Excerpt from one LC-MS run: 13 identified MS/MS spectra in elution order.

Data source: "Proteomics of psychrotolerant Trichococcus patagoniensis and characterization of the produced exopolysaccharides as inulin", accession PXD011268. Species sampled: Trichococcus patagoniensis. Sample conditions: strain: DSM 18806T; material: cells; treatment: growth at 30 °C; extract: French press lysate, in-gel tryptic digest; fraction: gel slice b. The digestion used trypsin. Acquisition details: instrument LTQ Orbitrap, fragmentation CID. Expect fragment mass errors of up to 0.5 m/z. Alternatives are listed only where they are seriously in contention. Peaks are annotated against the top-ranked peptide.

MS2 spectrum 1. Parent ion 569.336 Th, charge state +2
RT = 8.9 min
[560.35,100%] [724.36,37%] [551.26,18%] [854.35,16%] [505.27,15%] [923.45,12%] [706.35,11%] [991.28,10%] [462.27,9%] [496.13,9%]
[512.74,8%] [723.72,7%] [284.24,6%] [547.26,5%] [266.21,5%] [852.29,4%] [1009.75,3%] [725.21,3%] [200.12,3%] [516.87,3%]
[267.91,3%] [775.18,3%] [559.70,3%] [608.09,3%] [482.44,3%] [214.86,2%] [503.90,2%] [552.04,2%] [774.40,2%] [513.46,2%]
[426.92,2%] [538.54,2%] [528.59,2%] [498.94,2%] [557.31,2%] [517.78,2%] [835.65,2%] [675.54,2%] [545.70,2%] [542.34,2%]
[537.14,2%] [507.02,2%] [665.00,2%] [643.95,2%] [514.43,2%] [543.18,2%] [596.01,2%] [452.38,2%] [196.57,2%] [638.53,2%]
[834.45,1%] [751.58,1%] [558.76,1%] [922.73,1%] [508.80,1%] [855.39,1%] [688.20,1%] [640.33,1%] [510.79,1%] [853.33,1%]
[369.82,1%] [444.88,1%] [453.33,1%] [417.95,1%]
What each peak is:
- y2, 284.24
- y6, 724.36
- y7, 852.29
- y8, 923.45
- y8++, 462.27
- y9++, 512.74
- b2, 214.86
- b8, 854.35
- b9, 991.28
- y6-H2O, 706.35
- b3-H2O, 267.91
- y4-H2O or b9++, 496.13
- p-H2O++, 560.35
- y7 iso1, 853.33
- b8 iso1, 855.39
Top candidate: ITAKPITEHK
Confidence in the match: almost certain
Mods: none | Chemical formula: C51H88N14O15 | Calculated monoisotopic mass: 1136.6554 Da

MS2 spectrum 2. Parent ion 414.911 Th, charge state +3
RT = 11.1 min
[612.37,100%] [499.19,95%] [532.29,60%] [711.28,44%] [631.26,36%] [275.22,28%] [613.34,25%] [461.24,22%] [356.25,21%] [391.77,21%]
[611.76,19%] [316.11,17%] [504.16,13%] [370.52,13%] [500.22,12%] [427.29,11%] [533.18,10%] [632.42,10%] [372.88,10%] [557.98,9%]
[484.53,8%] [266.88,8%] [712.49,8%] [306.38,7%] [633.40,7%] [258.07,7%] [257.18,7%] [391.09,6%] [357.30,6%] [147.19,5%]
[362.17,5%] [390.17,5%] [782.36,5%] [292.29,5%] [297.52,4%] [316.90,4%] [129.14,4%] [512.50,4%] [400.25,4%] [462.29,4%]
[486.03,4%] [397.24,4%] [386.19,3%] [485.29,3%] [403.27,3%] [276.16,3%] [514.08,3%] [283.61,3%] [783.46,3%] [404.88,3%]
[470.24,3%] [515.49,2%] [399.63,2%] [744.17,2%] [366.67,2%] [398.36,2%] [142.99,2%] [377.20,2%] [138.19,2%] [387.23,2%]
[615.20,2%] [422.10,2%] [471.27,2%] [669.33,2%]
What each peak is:
- y1, 147.19
- y2, 275.22
- y3, 390.17
- y4, 461.24
- y5, 532.29
- y5++, 266.88
- y6, 631.26
- y6++, 316.11
- y7++, 372.88
- b4, 400.25
- b5, 499.19
- b6, 612.37
- b7, 711.28
- b7++, 356.25
- b8, 782.36
- b8++, 391.77
- b9++, 427.29
- y2-H2O, 257.18
- y4 iso1, 462.29
- b5 iso1, 500.22
- y5 iso1, 533.18
- b6 iso1, 613.34
- y6 iso1, 632.42
- b8 iso1, 783.46
Top candidate: RADGVIVAADKK
Confidence in the match: almost certain
Mods: none | Chemical formula: C53H95N17O17 | Calculated monoisotopic mass: 1241.7092 Da

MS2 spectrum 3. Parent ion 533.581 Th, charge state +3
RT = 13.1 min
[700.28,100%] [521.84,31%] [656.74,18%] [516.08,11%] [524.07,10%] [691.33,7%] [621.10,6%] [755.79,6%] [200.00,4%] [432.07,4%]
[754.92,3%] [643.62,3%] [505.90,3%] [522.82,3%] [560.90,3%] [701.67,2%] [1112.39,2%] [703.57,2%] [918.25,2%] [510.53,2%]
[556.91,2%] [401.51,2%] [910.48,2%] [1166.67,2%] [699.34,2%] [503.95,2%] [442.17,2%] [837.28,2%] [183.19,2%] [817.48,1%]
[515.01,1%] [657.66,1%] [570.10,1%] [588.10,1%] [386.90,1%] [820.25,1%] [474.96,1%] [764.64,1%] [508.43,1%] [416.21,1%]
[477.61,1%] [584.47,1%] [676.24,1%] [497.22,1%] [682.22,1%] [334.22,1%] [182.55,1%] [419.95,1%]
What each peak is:
- y3, 432.07
- y9, 1112.39
- y9++, 556.91
- y10++, 621.10
- y11++, 656.74
- y12++, 700.28
- b2, 200.00
- y12-H2O++, 691.33
Top candidate: AQSAETTSEFDREK
Confidence in the match: almost certain
Mods: none | Chemical formula: C65H103N19O28 | Calculated monoisotopic mass: 1597.7220 Da

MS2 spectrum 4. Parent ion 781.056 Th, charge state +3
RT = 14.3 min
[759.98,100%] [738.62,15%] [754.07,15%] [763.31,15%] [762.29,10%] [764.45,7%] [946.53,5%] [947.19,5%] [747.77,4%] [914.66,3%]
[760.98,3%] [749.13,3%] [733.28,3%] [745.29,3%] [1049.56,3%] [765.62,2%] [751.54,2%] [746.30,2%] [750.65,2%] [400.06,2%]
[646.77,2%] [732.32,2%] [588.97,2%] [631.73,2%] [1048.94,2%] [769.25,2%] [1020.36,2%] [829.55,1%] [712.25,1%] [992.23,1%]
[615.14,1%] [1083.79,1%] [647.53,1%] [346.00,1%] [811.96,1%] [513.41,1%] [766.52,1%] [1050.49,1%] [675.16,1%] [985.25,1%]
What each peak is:
- y10, 1049.56
- y17++, 946.53
- y20+++, 733.28
- y21+++, 762.29
- y10 iso1, 1050.49
Top candidate: GSSAM[Oxidation]PHKRNPIGSENM[Oxidation]VGLAR
Confidence in the match: highly likely
Mods: oxidation on M5 and oxidation on M17 | Chemical formula: C95H161N33O32S2 | Calculated monoisotopic mass: 2340.1427 Da

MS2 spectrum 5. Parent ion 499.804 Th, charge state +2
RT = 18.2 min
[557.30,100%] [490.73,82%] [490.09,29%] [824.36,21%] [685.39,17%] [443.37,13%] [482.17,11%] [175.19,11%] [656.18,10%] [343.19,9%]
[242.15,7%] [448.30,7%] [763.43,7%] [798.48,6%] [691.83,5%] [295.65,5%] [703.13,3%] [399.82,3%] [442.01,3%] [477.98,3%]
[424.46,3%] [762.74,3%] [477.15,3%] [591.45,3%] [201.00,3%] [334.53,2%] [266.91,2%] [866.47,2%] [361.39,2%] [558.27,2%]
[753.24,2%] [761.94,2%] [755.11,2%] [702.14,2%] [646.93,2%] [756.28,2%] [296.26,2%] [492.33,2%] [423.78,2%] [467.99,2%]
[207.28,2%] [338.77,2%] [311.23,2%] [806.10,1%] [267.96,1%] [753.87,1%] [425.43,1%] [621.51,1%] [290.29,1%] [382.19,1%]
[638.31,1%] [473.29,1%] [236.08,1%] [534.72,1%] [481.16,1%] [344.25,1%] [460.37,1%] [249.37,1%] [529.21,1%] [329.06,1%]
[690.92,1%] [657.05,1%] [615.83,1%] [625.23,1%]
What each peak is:
- y1, 175.19
- y5, 557.30
- y6, 685.39
- y7, 798.48
- y7++, 399.82
- y8++, 443.37
- b2, 201.00
- b8, 824.36
- b4-H2O, 424.46
- y3-H2O or y6++, 343.19
- p-H2O++, 490.73
- y5 iso1, 558.27
Top candidate: LSLKPVADR
Confidence in the match: almost certain
Mods: none | Chemical formula: C44H79N13O13 | Calculated monoisotopic mass: 997.5920 Da

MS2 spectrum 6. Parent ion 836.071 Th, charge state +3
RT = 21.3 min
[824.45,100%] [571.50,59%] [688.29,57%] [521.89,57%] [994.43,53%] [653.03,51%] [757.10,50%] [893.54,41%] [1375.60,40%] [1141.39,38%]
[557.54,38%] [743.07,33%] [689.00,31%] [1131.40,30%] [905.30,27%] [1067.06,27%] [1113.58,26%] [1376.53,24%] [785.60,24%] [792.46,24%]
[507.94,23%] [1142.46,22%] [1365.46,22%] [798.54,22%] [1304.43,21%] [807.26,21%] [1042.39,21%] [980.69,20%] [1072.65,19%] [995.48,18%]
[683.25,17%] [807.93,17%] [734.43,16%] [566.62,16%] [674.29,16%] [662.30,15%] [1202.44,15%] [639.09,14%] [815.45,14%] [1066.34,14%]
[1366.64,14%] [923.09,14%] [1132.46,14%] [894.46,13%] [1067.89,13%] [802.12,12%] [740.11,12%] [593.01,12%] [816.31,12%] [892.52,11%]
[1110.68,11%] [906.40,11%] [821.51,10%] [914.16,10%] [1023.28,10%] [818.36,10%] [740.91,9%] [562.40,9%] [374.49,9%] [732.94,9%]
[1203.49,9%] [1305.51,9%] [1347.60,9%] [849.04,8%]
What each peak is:
- y8, 893.54
- y9, 994.43
- y10, 1131.40
- y11, 1202.44
- y12, 1365.46
- y12++, 683.25
- y13++, 732.94
- y16++, 923.09
- y17++, 980.69
- b5, 662.30
- b7, 905.30
- b8, 1042.39
- b8++, 521.89
- b9, 1141.39
- b9++, 571.50
- b10, 1304.43
- b10++, 653.03
- b11, 1375.60
- b11++, 688.29
- b12++, 757.10
- b13++, 807.26
- b17++, 1023.28
- b18++, 1072.65
- b14-H2O++, 849.04
- b15-H2O++, 892.52
- y7 or y14-H2O++, 792.46
- y8 iso1, 894.46
- b7 iso1, 906.40
- y9 iso1, 995.48
- y10 iso1, 1132.46
- b9 iso1, 1142.46
- y11 iso1, 1203.49
- b10 iso1, 1305.51
- y12 iso1, 1366.64
- b11 iso1, 1376.53
Top candidate: YLNRDNEHVYAHTTSWGVSTR
Confidence in the match: almost certain
Mods: none | Chemical formula: C109H160N34O35 | Calculated monoisotopic mass: 2505.1785 Da

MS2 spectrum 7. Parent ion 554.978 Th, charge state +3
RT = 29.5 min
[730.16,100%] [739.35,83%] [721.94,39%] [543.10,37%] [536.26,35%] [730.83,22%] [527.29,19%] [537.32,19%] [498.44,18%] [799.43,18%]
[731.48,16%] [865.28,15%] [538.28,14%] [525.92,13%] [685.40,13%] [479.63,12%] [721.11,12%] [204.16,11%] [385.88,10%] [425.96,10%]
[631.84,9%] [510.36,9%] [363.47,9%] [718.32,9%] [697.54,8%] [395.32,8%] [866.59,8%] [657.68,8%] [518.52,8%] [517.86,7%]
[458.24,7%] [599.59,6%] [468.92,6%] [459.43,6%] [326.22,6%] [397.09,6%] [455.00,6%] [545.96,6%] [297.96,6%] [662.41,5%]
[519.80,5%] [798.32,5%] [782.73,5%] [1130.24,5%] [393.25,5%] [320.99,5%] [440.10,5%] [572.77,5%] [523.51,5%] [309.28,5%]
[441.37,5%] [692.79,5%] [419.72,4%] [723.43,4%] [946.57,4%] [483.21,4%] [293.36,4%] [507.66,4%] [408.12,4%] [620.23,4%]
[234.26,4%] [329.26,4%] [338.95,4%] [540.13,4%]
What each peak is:
- y2, 204.16
- y6++, 309.28
- y7, 718.32
- y8, 865.28
- y12++, 631.84
- y14++, 739.35
- y15+++, 536.26
- b7, 685.40
- b8, 798.32
- b14++, 730.16
Top candidate: GKTNIGNIFTGIKDGK
Confidence in the match: highly likely
Mods: none | Chemical formula: C73H123N21O23 | Calculated monoisotopic mass: 1661.9101 Da

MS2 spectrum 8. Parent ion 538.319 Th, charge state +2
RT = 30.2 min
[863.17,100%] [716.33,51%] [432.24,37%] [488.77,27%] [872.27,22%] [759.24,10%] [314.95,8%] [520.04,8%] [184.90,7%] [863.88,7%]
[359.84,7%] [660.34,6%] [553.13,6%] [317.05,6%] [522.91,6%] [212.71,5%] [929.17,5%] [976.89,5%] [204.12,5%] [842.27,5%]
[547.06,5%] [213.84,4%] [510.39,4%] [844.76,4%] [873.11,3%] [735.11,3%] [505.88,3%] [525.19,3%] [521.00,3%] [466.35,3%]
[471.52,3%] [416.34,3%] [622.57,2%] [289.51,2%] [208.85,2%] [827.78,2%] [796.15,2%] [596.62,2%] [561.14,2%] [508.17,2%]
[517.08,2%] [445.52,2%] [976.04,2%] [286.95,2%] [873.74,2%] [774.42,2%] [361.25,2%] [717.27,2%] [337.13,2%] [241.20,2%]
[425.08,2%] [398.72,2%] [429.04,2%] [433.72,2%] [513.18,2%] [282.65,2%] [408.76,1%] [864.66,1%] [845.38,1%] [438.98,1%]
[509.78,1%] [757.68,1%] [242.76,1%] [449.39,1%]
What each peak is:
- y2, 204.12
- y3, 317.05
- y5, 553.13
- y6, 716.33
- y7, 863.17
- y7++, 432.24
- y8++, 488.77
- b4, 522.91
- b5, 660.34
- b6, 759.24
- b7, 872.27
- b8, 929.17
- a2, 184.90
- y6 iso1, 717.27
- b7 iso1, 873.11
Top candidate: VLFYHVIGK
Confidence in the match: almost certain
Mods: none | Chemical formula: C54H82N12O11 | Calculated monoisotopic mass: 1074.6226 Da

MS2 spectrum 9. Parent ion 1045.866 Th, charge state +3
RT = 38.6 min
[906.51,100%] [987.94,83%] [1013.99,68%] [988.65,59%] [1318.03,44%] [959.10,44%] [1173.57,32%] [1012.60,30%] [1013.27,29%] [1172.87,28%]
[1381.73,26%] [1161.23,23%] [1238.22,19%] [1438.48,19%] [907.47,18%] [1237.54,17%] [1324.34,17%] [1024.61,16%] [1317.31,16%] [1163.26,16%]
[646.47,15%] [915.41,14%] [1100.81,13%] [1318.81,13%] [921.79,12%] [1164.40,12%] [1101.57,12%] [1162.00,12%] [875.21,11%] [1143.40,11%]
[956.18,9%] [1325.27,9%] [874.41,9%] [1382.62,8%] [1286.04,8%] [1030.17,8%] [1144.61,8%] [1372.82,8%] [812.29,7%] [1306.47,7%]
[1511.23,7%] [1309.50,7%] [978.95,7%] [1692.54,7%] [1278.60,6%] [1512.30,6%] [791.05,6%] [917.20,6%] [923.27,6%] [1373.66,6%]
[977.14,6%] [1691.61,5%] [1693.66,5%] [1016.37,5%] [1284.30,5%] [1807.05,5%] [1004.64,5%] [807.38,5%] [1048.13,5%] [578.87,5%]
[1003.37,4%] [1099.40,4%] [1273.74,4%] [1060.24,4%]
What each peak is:
- y12, 1163.26
- y13++, 646.47
- y17++, 906.51
- y18++, 987.94
- y20++, 1100.81
- y22++, 1173.57
- y23++, 1237.54
- y24++, 1318.03
- y25++, 1381.73
- y26++, 1438.48
- y26+++, 959.10
- b6, 791.05
- b10, 1161.23
- b11, 1324.34
- y10-H2O, 977.14
- b8-H2O, 917.20
- b9-H2O, 1030.17
- b10-H2O, 1143.40
- b11-H2O, 1306.47
- y12 iso1, 1164.40
- b11 iso1, 1325.27
Top candidate: IFIQC[Carbamidomethyl]EGSLIYPM[Oxidation]YIKPANM[Oxidation]GSSVGISK
Confidence in the match: highly likely
Mods: carbamidomethylation on C5, oxidation on M13 and oxidation on M20 | Chemical formula: C140H223N33O42S3 | Calculated monoisotopic mass: 3134.5491 Da

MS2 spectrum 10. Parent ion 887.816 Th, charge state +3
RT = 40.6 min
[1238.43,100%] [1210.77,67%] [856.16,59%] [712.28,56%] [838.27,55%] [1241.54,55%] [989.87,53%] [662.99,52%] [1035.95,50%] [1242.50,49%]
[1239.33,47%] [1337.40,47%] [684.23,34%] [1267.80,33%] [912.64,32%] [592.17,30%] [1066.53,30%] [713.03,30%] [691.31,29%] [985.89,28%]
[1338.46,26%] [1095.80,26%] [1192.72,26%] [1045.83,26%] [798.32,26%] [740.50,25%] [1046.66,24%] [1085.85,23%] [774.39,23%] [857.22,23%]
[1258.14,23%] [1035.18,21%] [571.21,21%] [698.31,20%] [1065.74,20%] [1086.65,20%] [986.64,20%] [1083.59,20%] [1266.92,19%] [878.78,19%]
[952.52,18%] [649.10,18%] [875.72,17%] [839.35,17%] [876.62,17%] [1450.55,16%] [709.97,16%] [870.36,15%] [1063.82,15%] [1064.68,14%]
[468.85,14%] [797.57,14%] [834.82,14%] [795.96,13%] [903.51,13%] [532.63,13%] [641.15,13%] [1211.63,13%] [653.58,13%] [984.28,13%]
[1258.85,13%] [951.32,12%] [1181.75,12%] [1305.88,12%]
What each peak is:
- y5, 592.17
- y6, 691.31
- y7, 838.27
- y8, 951.32
- y11, 1238.43
- y12, 1337.40
- y13, 1450.55
- y17+++, 641.15
- y18++, 989.87
- y19++, 1045.83
- y20++, 1095.80
- y22++, 1210.77
- y23++, 1266.92
- b5, 571.21
- b6, 684.23
- b9, 984.28
- b10, 1083.59
- b12++, 662.99
- b13++, 712.28
- b15++, 798.32
- b17++, 912.64
- b18++, 985.89
- b19++, 1035.95
- b20++, 1085.85
- b16++ or b8, 856.16
- y16++ or b17-H2O++, 903.51
- y9 or b10-NH3, 1066.53
- b23++ or y23-H2O++, 1258.14
- y11 iso1, 1239.33
- y12 iso1, 1338.46
Top candidate: KLTEVLGDKVQIVGDDLFVTNTEK
Confidence in the match: almost certain
Mods: none | Chemical formula: C118H197N29O40 | Calculated monoisotopic mass: 2660.4273 Da

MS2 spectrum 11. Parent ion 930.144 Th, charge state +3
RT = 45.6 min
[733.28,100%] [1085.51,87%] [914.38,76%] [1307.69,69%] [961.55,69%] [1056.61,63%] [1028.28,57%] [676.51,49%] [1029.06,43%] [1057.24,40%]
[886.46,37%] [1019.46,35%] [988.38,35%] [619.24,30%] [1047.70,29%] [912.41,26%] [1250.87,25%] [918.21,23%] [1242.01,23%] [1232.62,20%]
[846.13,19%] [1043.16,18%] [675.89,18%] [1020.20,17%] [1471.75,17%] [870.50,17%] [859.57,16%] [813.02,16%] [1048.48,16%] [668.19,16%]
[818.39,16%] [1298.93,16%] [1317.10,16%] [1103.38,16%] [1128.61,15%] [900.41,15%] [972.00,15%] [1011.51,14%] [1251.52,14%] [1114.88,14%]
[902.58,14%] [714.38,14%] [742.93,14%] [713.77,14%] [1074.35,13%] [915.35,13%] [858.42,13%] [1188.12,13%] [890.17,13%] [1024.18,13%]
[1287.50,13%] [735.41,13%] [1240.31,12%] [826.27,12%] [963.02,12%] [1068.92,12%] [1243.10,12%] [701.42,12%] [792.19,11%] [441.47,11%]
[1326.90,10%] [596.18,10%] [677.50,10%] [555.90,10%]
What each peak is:
- y5, 619.24
- y6, 676.51
- y7, 733.28
- y9, 961.55
- y10, 1074.35
- b9, 988.38
- b12, 1287.50
- b14, 1471.75
- b17++, 914.38
- b18++, 972.00
- b19++, 1028.28
- b20++, 1057.24
- b21++, 1085.51
- b24++, 1251.52
- b25++, 1307.69
- b18-H2O++, 963.02
- b19-H2O++, 1019.46
- y6 iso1, 677.50
Top candidate: ETISKNDVTLADAIENIDIGGPSM[Oxidation]LR
Confidence in the match: highly likely
Mods: oxidation on M24 | Chemical formula: C117H198N32O44S | Calculated monoisotopic mass: 2787.3960 Da

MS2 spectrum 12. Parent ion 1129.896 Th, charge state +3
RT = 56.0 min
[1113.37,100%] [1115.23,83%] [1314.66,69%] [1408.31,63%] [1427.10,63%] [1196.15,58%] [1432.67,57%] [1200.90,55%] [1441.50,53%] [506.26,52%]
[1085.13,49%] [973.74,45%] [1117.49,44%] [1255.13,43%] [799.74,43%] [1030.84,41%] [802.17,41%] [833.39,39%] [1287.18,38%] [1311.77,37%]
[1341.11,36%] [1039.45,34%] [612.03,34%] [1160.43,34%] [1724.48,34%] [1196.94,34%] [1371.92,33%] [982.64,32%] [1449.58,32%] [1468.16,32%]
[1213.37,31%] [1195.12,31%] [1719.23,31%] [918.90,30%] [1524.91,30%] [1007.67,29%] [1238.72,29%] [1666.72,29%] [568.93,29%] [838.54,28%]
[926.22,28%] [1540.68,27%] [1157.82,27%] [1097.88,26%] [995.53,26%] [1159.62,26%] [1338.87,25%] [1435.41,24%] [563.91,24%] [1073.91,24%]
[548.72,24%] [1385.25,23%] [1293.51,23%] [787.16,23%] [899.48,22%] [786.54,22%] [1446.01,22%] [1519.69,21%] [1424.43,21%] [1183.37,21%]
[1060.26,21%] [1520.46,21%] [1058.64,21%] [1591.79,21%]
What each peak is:
- y4, 506.26
- y9, 1007.67
- y10++, 568.93
- y17++, 926.22
- y27++, 1468.16
- b8, 838.54
- b19++, 1039.45
- b26++, 1385.25
- b27++, 1441.50
- y12-NH3, 1293.51
- b27-H2O++, 1432.67
- y14-NH3 or b14-H2O, 1519.69
Top candidate: QPQVGNTIEDQVVENLSLISSEEGDSLPAYR
Confidence in the match: highly likely
Mods: none | Chemical formula: C144H231N39O55 | Calculated monoisotopic mass: 3386.6478 Da

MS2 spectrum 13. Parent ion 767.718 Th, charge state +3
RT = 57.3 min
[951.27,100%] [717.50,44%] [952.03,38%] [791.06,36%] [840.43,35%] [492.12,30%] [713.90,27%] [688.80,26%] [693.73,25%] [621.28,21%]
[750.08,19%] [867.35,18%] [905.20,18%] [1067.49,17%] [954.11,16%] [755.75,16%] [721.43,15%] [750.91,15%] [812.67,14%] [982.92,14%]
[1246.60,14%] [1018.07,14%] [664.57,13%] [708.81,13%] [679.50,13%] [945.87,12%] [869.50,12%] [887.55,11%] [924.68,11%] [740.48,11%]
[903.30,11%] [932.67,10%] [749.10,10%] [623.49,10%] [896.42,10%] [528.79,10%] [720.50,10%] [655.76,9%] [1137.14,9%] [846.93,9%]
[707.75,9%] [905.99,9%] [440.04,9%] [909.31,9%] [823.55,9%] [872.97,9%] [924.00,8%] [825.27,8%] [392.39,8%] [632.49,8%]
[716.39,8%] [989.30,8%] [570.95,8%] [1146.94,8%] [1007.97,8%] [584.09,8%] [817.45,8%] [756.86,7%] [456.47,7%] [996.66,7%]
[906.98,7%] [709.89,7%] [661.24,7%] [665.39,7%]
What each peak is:
- y4, 492.12
- y5, 621.28
- y6, 720.50
- y7, 867.35
- b9, 903.30
- b12, 1246.60
- b14++, 717.50
- b15++, 791.06
- b18++, 954.11
- b6-H2O, 584.09
- b14-H2O++, 708.81
- b17-H2O++, 896.42
Top candidate: GLSESQATEMIVMGFVEPFTK
Confidence in the match: highly likely
Mods: none | Chemical formula: C102H161N23O33S2 | Calculated monoisotopic mass: 2300.1069 Da